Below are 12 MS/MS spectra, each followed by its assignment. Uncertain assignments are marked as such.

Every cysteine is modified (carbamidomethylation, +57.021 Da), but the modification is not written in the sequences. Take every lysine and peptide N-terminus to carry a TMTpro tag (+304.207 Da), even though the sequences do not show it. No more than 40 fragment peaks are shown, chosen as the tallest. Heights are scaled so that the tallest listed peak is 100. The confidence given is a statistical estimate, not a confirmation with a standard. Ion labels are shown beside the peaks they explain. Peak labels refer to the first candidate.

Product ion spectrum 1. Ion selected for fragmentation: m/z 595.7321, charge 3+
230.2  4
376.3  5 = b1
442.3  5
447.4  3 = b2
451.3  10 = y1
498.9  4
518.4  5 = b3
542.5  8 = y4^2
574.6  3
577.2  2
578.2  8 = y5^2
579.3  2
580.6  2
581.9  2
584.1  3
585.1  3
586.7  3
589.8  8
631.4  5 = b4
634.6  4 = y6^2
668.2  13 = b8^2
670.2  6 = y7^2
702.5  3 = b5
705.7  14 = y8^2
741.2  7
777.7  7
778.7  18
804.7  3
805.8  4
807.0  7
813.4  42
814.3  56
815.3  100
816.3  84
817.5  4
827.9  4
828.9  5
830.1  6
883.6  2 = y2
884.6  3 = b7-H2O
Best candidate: AAALASLKK (99%)
Chemical formula: C63[13C]21H148N14[15N]6O20; Precursor mass error: +2.2 ppm; Backbone bonds with an ion: 7 of 8; Protein's organism: Homo sapiens; Precursor neutral mass: 1784.174 Da; Order taken from the database: S6-L7

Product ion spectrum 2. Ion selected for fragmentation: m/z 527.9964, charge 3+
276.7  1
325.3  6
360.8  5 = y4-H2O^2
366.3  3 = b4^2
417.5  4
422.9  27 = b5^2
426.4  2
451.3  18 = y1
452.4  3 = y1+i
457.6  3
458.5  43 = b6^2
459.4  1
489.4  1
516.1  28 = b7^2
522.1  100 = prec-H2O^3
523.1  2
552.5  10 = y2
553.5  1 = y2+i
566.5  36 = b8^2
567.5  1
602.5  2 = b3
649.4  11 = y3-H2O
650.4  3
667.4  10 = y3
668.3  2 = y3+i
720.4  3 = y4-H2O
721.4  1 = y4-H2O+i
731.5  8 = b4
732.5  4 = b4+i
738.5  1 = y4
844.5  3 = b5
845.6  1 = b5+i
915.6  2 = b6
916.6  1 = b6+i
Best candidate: LALELADTK (99%)
Chemical formula: C59[13C]14H126N12[15N]4O21; Precursor mass error: +2.5 ppm; Backbone bonds with an ion: 6 of 8; Protein's organism: Homo sapiens; Precursor neutral mass: 1580.967 Da; Order taken from the database: L1-L3

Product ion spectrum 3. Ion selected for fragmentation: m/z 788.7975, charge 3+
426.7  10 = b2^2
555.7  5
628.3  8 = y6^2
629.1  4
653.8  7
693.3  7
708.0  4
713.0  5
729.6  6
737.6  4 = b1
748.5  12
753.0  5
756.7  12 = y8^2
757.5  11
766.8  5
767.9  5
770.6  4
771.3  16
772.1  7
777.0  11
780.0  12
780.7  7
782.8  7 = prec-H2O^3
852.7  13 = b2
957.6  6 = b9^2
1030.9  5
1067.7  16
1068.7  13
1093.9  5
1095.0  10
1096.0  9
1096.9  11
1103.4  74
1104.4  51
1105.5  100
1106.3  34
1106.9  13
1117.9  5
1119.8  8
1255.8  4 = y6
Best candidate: KDQEGGEEKK (90%)
Chemical formula: C78[13C]28H178N18[15N]8O32; Precursor mass error: -4.1 ppm; Backbone bonds with an ion: 4 of 9; Protein's organism: Homo sapiens; Precursor neutral mass: 2363.371 Da; Order taken from the database: Q3-E4, G5-K9

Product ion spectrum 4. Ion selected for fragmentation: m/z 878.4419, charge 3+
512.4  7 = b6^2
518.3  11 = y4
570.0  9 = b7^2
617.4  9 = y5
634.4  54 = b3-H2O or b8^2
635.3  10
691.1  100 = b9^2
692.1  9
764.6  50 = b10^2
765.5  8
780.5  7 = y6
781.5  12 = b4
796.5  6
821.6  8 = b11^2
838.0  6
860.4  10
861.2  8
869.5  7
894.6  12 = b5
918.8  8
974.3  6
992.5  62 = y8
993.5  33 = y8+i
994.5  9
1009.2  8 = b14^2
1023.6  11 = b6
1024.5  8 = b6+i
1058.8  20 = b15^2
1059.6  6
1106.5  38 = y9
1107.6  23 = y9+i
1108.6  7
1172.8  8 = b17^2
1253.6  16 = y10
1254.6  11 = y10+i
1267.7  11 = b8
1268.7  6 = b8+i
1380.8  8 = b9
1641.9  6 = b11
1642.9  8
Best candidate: FLSEIEDELFNPDYVEVDR (99%)
Chemical formula: C113[13C]7H178N24[15N]2O40; Precursor mass error: +6.4 ppm; Backbone bonds with an ion: 12 of 18; Protein's organism: Homo sapiens; Precursor neutral mass: 2632.304 Da; Order taken from the database: F1-E4, P12-D13, E16-V17, D18-R19

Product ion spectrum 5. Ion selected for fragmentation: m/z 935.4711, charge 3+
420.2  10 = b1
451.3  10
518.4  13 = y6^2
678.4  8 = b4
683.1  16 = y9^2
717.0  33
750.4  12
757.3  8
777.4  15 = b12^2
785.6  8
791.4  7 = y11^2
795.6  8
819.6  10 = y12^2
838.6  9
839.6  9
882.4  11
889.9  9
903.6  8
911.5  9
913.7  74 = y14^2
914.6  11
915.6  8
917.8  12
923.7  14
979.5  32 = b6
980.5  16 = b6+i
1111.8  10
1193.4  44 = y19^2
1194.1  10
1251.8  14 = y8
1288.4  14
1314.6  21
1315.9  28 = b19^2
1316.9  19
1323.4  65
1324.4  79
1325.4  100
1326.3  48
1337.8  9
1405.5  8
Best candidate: DSGNWDTSGSELSEGELEKR (90%)
Chemical formula: C105[13C]14H188N28[15N]4O45; Precursor mass error: +5.6 ppm; Backbone bonds with an ion: 9 of 19; Protein's organism: Homo sapiens; Precursor neutral mass: 2803.391 Da; Order taken from the database: S2-N4, W5-D6, T7-S8, S10-E11, S13-E14, G15-K19

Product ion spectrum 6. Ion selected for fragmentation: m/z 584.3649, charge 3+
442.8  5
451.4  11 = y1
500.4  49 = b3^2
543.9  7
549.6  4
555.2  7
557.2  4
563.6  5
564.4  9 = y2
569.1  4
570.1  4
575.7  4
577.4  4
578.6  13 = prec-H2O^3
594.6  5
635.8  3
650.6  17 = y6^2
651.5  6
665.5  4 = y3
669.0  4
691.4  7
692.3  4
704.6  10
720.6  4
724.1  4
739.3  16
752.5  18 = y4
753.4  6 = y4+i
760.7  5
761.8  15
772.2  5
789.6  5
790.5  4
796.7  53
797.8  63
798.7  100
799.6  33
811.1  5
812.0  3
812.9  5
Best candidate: FKDSTIK (98%)
Chemical formula: C62[13C]21H138N12[15N]6O21; Precursor mass error: -4.7 ppm; Backbone bonds with an ion: 5 of 6; Protein's organism: Homo sapiens; Precursor neutral mass: 1750.073 Da; Order taken from the database: K2-D3

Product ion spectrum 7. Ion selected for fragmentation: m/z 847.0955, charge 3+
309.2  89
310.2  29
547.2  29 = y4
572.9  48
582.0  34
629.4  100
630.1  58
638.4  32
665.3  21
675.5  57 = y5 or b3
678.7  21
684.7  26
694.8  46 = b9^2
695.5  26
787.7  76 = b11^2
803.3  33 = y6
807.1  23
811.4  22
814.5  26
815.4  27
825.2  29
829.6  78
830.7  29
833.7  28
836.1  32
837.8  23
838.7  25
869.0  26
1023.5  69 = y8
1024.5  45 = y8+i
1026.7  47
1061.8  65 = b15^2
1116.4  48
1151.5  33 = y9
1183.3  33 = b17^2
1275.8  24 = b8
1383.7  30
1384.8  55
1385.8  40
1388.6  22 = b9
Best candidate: EIQEQETLLQGYQQENER (90%)
Chemical formula: C101[13C]7H172N28[15N]2O40; Precursor mass error: +4.9 ppm; Backbone bonds with an ion: 8 of 17; Protein's organism: Homo sapiens; Precursor neutral mass: 2538.265 Da; Order taken from the database: E1-L8, N16-E17

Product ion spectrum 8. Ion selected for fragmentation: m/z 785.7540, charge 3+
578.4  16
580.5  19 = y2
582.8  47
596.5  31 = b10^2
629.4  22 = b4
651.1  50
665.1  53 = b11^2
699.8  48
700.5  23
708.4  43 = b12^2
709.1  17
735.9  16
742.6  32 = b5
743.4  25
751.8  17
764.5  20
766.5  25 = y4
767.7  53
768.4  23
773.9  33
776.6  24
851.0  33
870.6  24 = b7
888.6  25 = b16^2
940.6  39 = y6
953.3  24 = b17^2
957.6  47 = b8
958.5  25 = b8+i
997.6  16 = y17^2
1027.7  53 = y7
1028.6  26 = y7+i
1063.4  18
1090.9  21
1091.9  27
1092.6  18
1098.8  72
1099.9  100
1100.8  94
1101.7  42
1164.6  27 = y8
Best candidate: GGPILGASPHHSSSGEEK (99%)
Chemical formula: C89[13C]14H165N25[15N]4O33; Precursor mass error: -3.1 ppm; Backbone bonds with an ion: 11 of 17; Protein's organism: Homo sapiens; Precursor neutral mass: 2354.240 Da; Order taken from the database: G2-I4, G6-A7, P9-H10, G15-E16

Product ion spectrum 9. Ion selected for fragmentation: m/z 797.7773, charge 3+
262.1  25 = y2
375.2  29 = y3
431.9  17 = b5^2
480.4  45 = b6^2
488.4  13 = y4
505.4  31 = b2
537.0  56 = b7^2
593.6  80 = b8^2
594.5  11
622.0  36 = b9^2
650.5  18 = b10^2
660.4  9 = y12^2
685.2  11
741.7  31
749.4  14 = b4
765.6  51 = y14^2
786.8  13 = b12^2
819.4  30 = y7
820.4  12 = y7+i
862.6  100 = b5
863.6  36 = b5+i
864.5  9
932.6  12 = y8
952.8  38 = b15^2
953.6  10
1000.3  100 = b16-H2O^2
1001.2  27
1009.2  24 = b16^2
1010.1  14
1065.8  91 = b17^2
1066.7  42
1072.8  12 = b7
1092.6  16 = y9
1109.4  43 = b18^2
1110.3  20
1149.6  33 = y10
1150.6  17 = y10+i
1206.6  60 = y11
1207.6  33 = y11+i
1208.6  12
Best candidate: TVPFLPLLGGCIDDTILSR (99%)
Chemical formula: C102[13C]7H180N24[15N]2O31S; Precursor mass error: -4.3 ppm; Backbone bonds with an ion: 14 of 18; Protein's organism: Homo sapiens; Precursor neutral mass: 2390.310 Da; Order taken from the database: T1-V2, P3-F4, D13-T15

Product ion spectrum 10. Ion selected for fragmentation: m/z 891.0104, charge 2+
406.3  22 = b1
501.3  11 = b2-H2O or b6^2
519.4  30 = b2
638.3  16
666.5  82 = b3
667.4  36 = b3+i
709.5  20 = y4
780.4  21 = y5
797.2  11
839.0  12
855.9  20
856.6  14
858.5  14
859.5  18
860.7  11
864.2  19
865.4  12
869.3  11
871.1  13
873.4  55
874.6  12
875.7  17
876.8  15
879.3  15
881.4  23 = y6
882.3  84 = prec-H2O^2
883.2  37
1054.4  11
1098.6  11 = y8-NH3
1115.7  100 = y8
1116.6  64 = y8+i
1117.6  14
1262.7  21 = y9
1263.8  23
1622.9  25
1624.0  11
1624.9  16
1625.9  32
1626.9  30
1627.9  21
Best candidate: TIFPHTAGSNK (99%)
Chemical formula: C68[13C]14H131N17[15N]4O22; Precursor mass error: -3.7 ppm; Backbone bonds with an ion: 6 of 10; Protein's organism: Homo sapiens; Precursor neutral mass: 1780.006 Da; Order taken from the database: P4-H5, G8-K11

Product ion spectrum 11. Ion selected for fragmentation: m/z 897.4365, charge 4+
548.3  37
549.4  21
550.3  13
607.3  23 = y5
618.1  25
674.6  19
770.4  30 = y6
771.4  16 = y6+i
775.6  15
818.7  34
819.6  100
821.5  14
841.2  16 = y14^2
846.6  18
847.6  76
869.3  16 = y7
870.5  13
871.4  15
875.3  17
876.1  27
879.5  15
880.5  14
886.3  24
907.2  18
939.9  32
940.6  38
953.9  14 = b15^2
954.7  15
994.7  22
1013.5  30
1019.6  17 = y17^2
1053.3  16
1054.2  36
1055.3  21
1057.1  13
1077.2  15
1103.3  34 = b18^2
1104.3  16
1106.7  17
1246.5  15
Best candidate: VAEDLESEGLMAEEVQAVQQQEVYGMM(ox)PR (50%); or VAEDLESEGLMAEEVQAVQQQEVYGM(ox)MPR (40%)
Positional isomers that this scan does not fully resolve.
Protein's organism: Homo sapiens; Precursor neutral mass: 3585.717 Da

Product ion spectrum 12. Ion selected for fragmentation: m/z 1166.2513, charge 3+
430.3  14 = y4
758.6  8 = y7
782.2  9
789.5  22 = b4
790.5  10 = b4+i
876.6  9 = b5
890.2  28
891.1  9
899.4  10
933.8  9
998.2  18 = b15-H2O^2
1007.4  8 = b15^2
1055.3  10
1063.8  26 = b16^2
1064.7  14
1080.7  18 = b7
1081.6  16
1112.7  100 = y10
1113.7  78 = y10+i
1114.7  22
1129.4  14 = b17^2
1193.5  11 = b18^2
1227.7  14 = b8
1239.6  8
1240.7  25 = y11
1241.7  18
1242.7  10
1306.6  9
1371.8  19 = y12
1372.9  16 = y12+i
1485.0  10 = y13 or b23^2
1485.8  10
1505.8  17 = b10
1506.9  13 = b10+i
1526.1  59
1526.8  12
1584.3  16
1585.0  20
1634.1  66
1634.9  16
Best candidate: GQWLSGFFDYGSFSEIMQPWAQTVVVGR (90%)
Chemical formula: C157[13C]7H235N37[15N]2O44S; Precursor mass error: +2.1 ppm; Backbone bonds with an ion: 11 of 27; Protein's organism: Homo sapiens; Precursor neutral mass: 3495.732 Da; Order taken from the database: G1-L4, G6-F7, D9-Y10, G11-E15, P19-A21, Q22-V24, V25-R28

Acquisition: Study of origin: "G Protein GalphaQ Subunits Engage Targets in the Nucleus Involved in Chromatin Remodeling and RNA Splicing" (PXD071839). Sample: Homo sapiens. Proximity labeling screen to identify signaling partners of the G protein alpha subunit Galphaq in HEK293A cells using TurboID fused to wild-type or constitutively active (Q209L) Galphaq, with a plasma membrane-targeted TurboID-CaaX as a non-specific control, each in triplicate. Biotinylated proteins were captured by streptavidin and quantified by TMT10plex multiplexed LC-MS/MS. Conditions of this sample: strain: HEK293A; material: cells; extract: streptavidin pulldown of biotinylated proteins; multiplexed conditions: Galphaq(Q209L)-TurboID, Galphaq(wild type)-TurboID, TurboID-CaaX control. The peptides come from proteins digested with trypsin. Spectra were acquired by CID fragmentation; the instrument was Orbitrap Fusion. Expect fragment mass errors of up to 0.5 m/z.